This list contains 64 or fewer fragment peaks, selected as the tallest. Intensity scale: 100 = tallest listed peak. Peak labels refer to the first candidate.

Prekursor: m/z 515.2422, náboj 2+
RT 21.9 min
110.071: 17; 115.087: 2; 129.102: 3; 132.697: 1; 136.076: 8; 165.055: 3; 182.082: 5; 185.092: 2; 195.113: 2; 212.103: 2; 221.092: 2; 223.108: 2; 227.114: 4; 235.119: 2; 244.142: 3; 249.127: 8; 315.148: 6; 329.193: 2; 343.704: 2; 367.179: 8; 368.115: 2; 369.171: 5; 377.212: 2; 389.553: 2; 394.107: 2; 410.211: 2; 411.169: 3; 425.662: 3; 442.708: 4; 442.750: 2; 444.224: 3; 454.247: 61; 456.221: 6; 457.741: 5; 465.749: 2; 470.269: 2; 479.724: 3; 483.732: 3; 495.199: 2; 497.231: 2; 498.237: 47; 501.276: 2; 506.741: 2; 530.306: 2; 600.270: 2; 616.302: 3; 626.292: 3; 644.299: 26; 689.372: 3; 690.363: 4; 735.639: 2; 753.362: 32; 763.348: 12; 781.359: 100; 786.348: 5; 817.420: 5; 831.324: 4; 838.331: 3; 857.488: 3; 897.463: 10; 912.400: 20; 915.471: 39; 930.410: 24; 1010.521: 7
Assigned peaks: 110.07 [imm(H)] | 227.11 [b2-NH3] | 244.14 [b2] | 249.13 [y2] | 456.22 [b4] | 616.30 [a6] | 626.29 [b6-H2O] | 644.30 [b6] | 753.36 [a7] | 763.35 [b7-H2O] | 781.36 [b7] | 786.35 [y7] | 912.40 [b8]
Possible peptides:
  SRPDSTHMV (prob. 0.98)
PTMs: none
Chemical formula: C41H68N14O15S
Mass error: -1.0 ppm
Share of listed intensity explained: 42%
Protein match: Death-inducer obliterator 1 (DIDO1, Q9BTC0)
Position in protein: 984-992
Observed mass: 1028.470 Da
Stretches of unproven order: S1-R2, P3-D4, S5-T6

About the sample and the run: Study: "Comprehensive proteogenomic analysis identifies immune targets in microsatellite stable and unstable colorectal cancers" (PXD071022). This sample is of Homo sapiens origin. Protease: none. Instrument for these spectra: Orbitrap Ascend.